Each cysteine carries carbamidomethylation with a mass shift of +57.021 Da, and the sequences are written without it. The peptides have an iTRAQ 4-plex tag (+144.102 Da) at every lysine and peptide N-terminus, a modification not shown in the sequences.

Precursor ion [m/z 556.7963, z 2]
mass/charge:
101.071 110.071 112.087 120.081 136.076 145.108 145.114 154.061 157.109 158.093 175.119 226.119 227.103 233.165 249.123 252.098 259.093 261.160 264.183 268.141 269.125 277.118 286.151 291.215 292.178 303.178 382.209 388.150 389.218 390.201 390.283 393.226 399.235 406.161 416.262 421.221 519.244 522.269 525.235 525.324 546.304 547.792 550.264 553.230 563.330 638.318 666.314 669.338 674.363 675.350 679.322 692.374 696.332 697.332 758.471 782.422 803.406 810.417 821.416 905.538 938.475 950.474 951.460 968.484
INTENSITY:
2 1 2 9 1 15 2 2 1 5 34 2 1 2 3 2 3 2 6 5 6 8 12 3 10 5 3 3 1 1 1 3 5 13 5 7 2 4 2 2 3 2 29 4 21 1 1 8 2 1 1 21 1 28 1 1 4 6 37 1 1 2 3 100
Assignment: FEEFLQR
Confidence in the match: 99%
Other contenders: -
Mods: only the fixed ones
Monoisotopic mass: 1111.5784 Da
Matched intensity: 69%
Bond coverage: 6 of 6
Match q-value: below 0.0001
From protein: 2-oxoglutarate dehydrogenase complex component E1 (Ogdh, Q60597)
Fragment matches:
821.416  y6
175.119  y1
550.264  b3
697.332  b4
692.374  y5
563.330  y4
145.108  whole tag
406.161  internal EEF
286.151  y2-NH3
292.178  b1
120.081  imm(F)
669.338  a4
277.118  internal EF
421.221  b2
810.417  b5
264.183  a1
416.262  y3
399.235  y3-NH3
158.093  y1-NH3
303.178  y2
803.406  y6-H2O
522.269  a3
393.226  a2
259.093  internal EE
388.150  internal EEF-H2O
249.123  internal EF-CO
546.304  y4-NH3
101.071  imm(Q)
112.087  imm(R-NH3)
674.363  y5-H2O
547.792  parent-H2O++
261.160  internal FL
519.244  internal EEFL
233.165  internal FL-CO
782.422  a5
389.218  internal FLQ
390.201  internal EFL
675.350  y5-NH3
679.322  b4-H2O
938.475  b6
157.109  y1-H2O

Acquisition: The sample was obtained from Mus musculus. Experimental condition: material: sperm; itraq mix: Cmtm4 knockout and wild type. For digestion, trypsin was used. Measured on Q Exactive.